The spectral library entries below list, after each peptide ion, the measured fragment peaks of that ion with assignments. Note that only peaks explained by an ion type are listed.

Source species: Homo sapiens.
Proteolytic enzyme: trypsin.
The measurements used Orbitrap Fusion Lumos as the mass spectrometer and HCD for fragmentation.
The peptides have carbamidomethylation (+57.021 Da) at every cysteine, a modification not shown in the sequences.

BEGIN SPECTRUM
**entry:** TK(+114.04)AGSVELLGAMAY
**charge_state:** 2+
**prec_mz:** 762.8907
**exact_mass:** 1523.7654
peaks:
136.075 245 [Y immonium], 182.080 187 [y(1)], 253.118 317 [y(2)]
260.106 277 [internal GAM], 344.198 166 [b(2)], 450.741 300 [b(8)++]
507.288 273 [b(9)++], 526.792 204 [b(10)-H2O++], 535.796 999 [b(10)++]
571.317 291 [b(11)++], 787.398 429 [b(7)], 900.488 400 [b(8)]
1013.574 231 [b(9)], 1141.625 435 [b(11)]
END SPECTRUM
Posterior probability: 99%

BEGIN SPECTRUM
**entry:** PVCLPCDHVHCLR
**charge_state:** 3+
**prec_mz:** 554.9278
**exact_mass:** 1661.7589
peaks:
169.133 706 [a(2)], 175.120 83 [y(1)], 197.128 192 [b(2)]
246.127 328 [internal CL-CO], 260.106 97 [internal VC], 274.121 120 [internal CL]
357.159 204 [b(3)], 448.236 94 [y(3)], 470.247 72 [b(4)]
585.293 335 [y(4)], 588.268 89 [y(9)-H2O++], 597.271 999 [y(9)++]
653.812 253 [y(10)++], 684.361 151 [y(5)], 725.318 158 [y(11)-NH3++]
733.828 457 [y(11)++], 821.422 151 [y(6)], 1096.488 107 [y(8)]
1193.532 460 [y(9)]
END SPECTRUM
Posterior probability: 99%

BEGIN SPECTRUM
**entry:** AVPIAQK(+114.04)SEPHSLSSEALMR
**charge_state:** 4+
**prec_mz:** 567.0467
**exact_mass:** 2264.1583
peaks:
171.112 371 [b(2)], 183.149 831 [internal PI-CO], 211.143 437 [internal PI]
306.159 402 [y(2)], 419.245 336 [y(3)], 490.282 466 [y(4)]
614.316 275 [y(11)++], 619.326 140 [y(5)], 699.025 347 [y(18)+++]
699.359 588 [y(18)+++ 13C], 793.383 351 [y(7)], 843.414 341 [y(14)++]
906.471 287 [y(8)], 934.453 168 [y(16)-NH3++], 942.965 999 [y(16)++]
993.502 515 [y(9)], 1227.611 466 [y(11)], 1443.702 166 [y(13)]
END SPECTRUM
Posterior probability: 99%